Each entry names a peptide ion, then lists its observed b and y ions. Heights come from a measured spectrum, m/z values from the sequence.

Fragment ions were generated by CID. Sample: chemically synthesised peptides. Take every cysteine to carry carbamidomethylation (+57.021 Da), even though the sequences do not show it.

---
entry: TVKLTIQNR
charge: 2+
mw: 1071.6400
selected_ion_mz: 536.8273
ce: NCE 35
moz: [175.12,201.12,265.66,272.18,289.16,316.18,328.72,329.22,372.72,392.75,417.22,436.77,442.30,486.30,530.30,543.35,631.35,656.43,744.44,784.49,872.53,898.54,971.60]
height: [1.9,3.0,0.1,1.1,2.2,0.1,0.1,4.0,0.4,0.1,8.3,100.0,19.9,2.9,11.2,2.1,57.4,2.3,50.4,1.3,14.8,1.4,0.1]
assignment: ["y1","b2","y4^2+","b5^2+","y2","y5^2+","b6^2+","b3","y6^2+","b7^2+","y3","y7^2+","b4","y8^2+","y4","b5","y5","b6","y6","b7","y7","b8","y8"]

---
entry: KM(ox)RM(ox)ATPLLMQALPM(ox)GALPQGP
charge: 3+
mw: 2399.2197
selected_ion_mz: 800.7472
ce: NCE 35
moz: [301.15,325.66,376.18,398.20,511.29,537.79,579.27,603.31,639.35,650.31,667.34,702.86,759.40,786.38,807.93,883.43,909.96,945.48,996.52,1050.55,1063.05,1067.56,1136.57,1195.61,1205.62,1326.65,1439.74,1517.80]
height: [1.5,1.7,6.9,91.4,13.4,14.0,2.5,18.6,8.0,3.0,8.7,35.2,100.0,9.4,0.8,46.1,3.4,35.2,13.3,7.9,1.3,3.8,3.4,6.0,1.4,2.6,0.5,0.6]
assignment: ["y3","b5^2+","b6^2+","y4","y5","b9^2+","b4","b10^2+","y7","b5","b11^2+","b12^2+","b13^2+","y8","b14^2+","y9","b16^2+","b17^2+","y10","b19^2+","y20^2+","y11","y21^2+","y12","b10","y13","y14","b13"]

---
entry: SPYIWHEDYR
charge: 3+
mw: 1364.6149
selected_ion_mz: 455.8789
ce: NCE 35
moz: [175.12,185.09,227.11,338.18,348.16,360.16,392.69,453.20,453.21,461.24,509.74,514.73,582.25,591.27,596.26,639.80,647.32,719.31,784.38,905.39,913.42,1018.47]
height: [17.8,15.6,3.4,62.6,11.8,9.2,14.8,0.2,0.2,3.0,38.4,24.6,27.9,100.0,3.3,25.7,3.9,4.3,0.3,2.8,0.3,0.3]
assignment: ["y1","b2","y3^2+","y2","b3","y5^2+","b6^2+","y6^2+","y3","b4","y7^2+","b8^2+","y4","y8^2+","b9^2+","y9^2+","b5","y5","b6","y6","b7","y7"]